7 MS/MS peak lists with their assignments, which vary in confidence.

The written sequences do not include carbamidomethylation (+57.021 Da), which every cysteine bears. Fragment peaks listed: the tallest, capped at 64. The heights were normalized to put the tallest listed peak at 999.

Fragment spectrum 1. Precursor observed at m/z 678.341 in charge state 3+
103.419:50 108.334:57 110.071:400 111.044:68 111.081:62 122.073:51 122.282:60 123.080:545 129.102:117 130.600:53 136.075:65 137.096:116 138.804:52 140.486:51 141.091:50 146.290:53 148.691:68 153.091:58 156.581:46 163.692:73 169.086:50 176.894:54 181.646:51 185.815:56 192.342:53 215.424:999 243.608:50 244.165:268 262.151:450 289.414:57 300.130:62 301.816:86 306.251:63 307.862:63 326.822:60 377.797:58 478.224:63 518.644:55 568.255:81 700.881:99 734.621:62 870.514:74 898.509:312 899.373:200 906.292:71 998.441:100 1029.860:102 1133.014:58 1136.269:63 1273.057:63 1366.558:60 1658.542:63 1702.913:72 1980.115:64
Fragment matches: 110.071 -> imm(H), 136.075 -> imm(Y), 262.151 -> y2, 478.224 -> y4, 568.255 -> y9++, 870.514 -> a9, 898.509 -> b9, 899.373 -> y7, 998.441 -> y8
Proposed peptide: ARGITINTAHVEYETDSR
Probability: 90%
Modifications: none

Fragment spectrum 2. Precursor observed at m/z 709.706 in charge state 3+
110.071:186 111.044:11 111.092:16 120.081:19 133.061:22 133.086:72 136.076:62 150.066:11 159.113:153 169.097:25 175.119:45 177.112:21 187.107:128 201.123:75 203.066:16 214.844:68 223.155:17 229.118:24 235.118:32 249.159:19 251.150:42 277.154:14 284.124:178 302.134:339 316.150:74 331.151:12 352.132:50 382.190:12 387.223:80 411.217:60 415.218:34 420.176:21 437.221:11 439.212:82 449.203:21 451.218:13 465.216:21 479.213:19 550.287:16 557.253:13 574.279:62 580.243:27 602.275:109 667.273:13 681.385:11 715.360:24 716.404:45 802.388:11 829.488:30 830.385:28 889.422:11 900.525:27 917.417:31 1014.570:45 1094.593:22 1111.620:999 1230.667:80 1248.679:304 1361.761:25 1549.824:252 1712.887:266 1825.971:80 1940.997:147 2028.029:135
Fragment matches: 110.071 -> imm(H), 136.076 -> imm(Y), 159.113 -> a2, 169.097 -> b2-H2O, 175.119 -> y1, 187.107 -> b2, 201.123 -> int. TV, 203.066 -> int. SD, 223.155 -> int. IH-CO, 229.118 -> int. DL, 235.118 -> int. HP, 249.159 -> int. LY-CO, 251.150 -> int. IH, 277.154 -> int. LY, 284.124 -> b3-H2O, 302.134 -> b3, 316.150 -> int. SDL, 352.132 -> int. YGM, 382.190 -> int. MIH, 387.223 -> a4, 415.218 -> b4, 439.212 -> int. GMIH, 449.203 -> int. DLYG, 465.216 -> int. LYGM, 479.213 -> int. SDLY, 681.385 -> y12++, 716.404 -> y6, 829.488 -> y7, 900.525 -> y8, 1014.570 -> y9, 1094.593 -> y10-NH3, 1111.620 -> y10, 1230.667 -> y11-H2O, 1248.679 -> y11, 1361.761 -> y12, 1549.824 -> y14, 1712.887 -> y15, 1825.971 -> y16, 1940.997 -> y17, 2028.029 -> y18
Proposed peptide: VSDLYGMIHPNALNNLTVR
Probability: 99%
Modifications: none

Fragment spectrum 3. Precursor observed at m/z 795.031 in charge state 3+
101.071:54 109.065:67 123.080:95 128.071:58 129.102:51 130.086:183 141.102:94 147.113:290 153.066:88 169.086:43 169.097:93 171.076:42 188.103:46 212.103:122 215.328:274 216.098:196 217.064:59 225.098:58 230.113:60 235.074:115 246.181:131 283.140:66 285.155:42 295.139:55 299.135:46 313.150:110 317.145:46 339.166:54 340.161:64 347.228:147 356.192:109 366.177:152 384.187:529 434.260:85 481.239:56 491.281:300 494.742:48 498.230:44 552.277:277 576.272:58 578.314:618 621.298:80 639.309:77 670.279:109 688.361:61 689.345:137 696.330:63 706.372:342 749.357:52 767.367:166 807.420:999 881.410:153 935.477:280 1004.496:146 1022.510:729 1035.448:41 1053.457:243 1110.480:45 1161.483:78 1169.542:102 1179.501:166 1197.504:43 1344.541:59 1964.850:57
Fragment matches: 101.071 -> imm(Q), 129.102 -> y1-H2O, 130.086 -> y1-NH3, 147.113 -> y1, 188.103 -> a3, 216.098 -> b3, 689.345 -> y11++, 1110.480 -> b19-NH3++
Proposed peptide: ASGYTFTDYYMNWVKQSHGK
Probability: 35%
Not ruled out: anything else (65%)

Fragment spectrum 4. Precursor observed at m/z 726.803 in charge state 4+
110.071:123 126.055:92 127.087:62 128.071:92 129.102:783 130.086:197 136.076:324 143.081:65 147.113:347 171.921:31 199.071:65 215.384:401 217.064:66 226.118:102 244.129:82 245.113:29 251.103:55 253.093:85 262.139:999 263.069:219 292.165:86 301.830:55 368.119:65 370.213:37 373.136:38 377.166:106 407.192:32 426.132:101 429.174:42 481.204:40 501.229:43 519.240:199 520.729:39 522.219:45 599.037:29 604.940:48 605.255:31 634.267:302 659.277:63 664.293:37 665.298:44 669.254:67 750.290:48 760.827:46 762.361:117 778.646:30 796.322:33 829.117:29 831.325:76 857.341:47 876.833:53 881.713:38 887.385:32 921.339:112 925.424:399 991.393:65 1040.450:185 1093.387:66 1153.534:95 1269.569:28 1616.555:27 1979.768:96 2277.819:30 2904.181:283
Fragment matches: no assignments
Proposed peptide: no reliable match

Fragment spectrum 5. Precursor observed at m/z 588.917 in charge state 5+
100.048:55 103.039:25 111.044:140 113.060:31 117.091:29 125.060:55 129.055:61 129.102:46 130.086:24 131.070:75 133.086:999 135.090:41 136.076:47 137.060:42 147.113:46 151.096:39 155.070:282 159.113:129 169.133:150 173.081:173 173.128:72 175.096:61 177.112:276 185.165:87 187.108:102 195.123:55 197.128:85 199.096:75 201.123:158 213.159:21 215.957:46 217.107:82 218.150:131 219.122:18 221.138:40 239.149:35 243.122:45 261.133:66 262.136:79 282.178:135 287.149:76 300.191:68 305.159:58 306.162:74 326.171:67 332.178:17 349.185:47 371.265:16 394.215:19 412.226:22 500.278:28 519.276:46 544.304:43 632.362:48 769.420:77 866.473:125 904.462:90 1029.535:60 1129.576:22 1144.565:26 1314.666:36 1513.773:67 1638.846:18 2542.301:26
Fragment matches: 129.102 -> y1-H2O, 130.086 -> y1-NH3, 136.076 -> imm(Y), 147.113 -> y1, 159.113 -> a2, 187.108 -> b2, 201.123 -> y2-NH3, 218.150 -> y2, 282.178 -> b3-H2O, 300.191 -> b3, 326.171 -> int. PVE, 519.276 -> y5, 632.362 -> y6, 769.420 -> y7, 866.473 -> y8, 1029.535 -> y9, 1144.565 -> y10, 1314.666 -> y12, 1638.846 -> y16, 2542.301 -> y24
Proposed peptide: VSLVPVEIGDRHPGAVGIDYPHLATEAK
Probability: 90%
Modifications: none

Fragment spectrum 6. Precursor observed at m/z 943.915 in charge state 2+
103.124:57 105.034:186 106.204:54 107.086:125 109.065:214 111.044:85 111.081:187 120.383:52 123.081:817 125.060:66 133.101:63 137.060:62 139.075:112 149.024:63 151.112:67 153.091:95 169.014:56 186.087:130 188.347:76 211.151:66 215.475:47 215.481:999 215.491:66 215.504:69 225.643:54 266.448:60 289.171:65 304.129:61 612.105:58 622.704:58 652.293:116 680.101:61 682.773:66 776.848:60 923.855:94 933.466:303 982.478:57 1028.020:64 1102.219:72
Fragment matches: 186.087 -> b2, 652.293 -> y5, 933.466 -> y8
Proposed peptide: GQYTM[+15.9949]GDGQPAIDDFQK
Probability: 60%
Not ruled out: anything else (40%)

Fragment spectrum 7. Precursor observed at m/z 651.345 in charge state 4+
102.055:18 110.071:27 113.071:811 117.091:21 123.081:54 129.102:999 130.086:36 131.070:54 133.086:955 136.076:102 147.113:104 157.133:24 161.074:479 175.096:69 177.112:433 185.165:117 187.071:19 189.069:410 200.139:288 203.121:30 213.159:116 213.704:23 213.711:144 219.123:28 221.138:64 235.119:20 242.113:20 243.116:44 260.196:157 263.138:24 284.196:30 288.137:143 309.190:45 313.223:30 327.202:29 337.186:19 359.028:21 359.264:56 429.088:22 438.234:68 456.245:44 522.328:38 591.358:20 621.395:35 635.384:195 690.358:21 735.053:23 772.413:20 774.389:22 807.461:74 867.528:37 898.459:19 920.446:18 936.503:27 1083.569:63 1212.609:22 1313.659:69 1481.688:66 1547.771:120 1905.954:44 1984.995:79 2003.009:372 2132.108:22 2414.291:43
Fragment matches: 102.055 -> imm(E), 110.071 -> imm(H), 129.102 -> y1-H2O, 130.086 -> y1-NH3, 136.076 -> imm(Y), 147.113 -> y1, 161.074 -> a2, 189.069 -> b2, 242.113 -> int. PGS, 260.196 -> y2, 284.196 -> int. VLA, 288.137 -> b3, 313.223 -> int. LAK, 359.264 -> y3, 456.245 -> int. PGSIT, 522.328 -> y4, 621.395 -> y5, 772.413 -> y21+++, 774.389 -> y13++, 807.461 -> y7, 898.459 -> b17++, 936.503 -> y8, 1083.569 -> y9, 1212.609 -> y10, 1313.659 -> y11, 1547.771 -> y13, 1905.954 -> y17, 1984.995 -> y18-H2O, 2003.009 -> y18, 2414.291 -> y22
Proposed peptide: GMVLAKPGSITPHTEFEGEVYVLK
Probability: 99%
Modifications: none

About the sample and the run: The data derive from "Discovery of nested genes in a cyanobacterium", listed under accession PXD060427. Species sampled: Synechocystis sp. PCC 6803. The study combined ribosome profiling and deep proteomics to identify nested genes in the cyanobacterium Synechocystis sp. PCC 6803. FLAG-tagged proteins, including nested-gene products and their host-gene products, with sfGFP-FLAG as control, were expressed from a rhamnose-inducible plasmid and subjected to anti-FLAG co-immunoprecipitation in triplicate. High-density culture, rhamnose induction 24 h, bead lysis, DDM solubilisation, anti-FLAG M2 co-IP, FLAG peptide elution; Lys-C/trypsin digestion, StageTip cleanup; EASY-nLC 1200 C18 36 min gradient, Q Exactive HF DDA top7 HCD. Digest: trypsin. The instrument used was Q Exactive HF. Processing: isotope clusters collapsed and converted to charge 1; other peaks left as measured.